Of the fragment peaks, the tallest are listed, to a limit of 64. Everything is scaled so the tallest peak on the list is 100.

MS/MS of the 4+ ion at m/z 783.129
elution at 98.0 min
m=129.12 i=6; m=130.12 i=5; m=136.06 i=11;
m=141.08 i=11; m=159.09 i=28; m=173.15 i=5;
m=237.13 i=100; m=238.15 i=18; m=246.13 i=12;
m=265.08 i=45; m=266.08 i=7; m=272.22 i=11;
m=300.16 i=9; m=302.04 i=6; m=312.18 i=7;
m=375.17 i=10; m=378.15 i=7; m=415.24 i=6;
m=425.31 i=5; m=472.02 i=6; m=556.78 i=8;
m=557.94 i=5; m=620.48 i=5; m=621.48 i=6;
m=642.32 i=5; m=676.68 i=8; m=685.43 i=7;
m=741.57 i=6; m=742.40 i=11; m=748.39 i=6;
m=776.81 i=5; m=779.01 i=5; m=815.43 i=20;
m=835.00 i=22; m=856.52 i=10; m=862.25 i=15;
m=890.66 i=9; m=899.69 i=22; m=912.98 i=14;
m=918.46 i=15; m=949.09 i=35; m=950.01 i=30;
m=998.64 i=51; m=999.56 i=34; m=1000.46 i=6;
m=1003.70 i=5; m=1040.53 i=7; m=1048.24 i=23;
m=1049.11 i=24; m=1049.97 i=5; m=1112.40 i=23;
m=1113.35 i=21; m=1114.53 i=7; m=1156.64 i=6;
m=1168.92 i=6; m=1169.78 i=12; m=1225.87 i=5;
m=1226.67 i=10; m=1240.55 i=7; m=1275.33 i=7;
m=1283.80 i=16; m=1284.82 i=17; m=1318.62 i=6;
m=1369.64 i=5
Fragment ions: imm. Y 136.06; imm. W 159.09; a2 237.13; y2 246.13; b2 265.08; y3 375.17; b3 378.15; y4-18 472.02; y11^2 685.43; y6 748.39; b13-18^2 815.43; y13^2 835.00; y7 862.25; y14^2 899.69; y22^3 918.46; y15^2 949.09; y16^2 998.64; y17^2 1048.24; y9 1112.40; y19^2 1168.92; y10 1240.55; y21^2 1283.80; y11 1369.64
Possible sequences:
- TYLWDNNQVVVEWLEKHLNEEDEAR - 99%
Molecular formula: C139H205N37O46 | Calculated mass: 3128.4839 Da | Share of listed intensity explained: 55% | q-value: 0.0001 | Protein: acetyl-CoA carboxylase (LOC108715603, A0A1L8HZX3) | Location: 2340-2364 | Measured neutral mass: 3128.487 Da | Order not shown by the fragments: T1-Y2, D5-N6, N7-Q8, W13-L14, H17-L18, E20-D22, A24-R25

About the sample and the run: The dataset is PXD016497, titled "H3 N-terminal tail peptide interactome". The sample comes from Xenopus laevis. Recorded for this sample: material: egg extract; extract: biotinylated H3.3 N-terminal tail peptide pull-down, streptavidin beads. Proteolysis was carried out with trypsin. The mass spectrometer used was Orbitrap Fusion, with HCD as the fragmentation method. MS2 resolution: low (0.5 m/z tolerance).